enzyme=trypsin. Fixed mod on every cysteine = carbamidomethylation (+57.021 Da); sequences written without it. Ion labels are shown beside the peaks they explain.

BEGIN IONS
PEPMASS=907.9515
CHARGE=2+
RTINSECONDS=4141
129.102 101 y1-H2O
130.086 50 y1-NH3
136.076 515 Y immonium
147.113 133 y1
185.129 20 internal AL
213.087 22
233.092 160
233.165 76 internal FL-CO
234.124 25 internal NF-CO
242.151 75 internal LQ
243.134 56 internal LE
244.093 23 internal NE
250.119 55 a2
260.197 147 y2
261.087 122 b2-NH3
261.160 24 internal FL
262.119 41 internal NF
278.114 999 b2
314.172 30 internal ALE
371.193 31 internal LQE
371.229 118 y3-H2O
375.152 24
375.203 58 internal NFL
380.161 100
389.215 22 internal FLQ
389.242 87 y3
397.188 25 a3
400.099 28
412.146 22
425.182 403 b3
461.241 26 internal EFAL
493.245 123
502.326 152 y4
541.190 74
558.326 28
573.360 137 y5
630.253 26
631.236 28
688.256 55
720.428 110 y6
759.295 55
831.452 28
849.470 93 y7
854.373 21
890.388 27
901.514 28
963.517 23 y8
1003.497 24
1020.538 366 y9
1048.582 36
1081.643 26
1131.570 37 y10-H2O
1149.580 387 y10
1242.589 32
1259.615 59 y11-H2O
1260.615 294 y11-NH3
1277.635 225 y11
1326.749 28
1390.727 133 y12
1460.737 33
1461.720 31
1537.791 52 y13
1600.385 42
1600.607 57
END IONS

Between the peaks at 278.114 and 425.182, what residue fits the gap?
The distance between the peaks is 147.068, which fits the residue mass of phenylalanine (F), 147.068.

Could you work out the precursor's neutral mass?
1813.888 Da = 2 × (m/z − 1.00728).

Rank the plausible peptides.
YNFLQEGNEFALEIK (prob. 99%)

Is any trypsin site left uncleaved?
None.

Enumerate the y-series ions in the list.
y1, y2, y3, y4, y5, y6, y7, y8, y9, y10, y11, y12 and y13.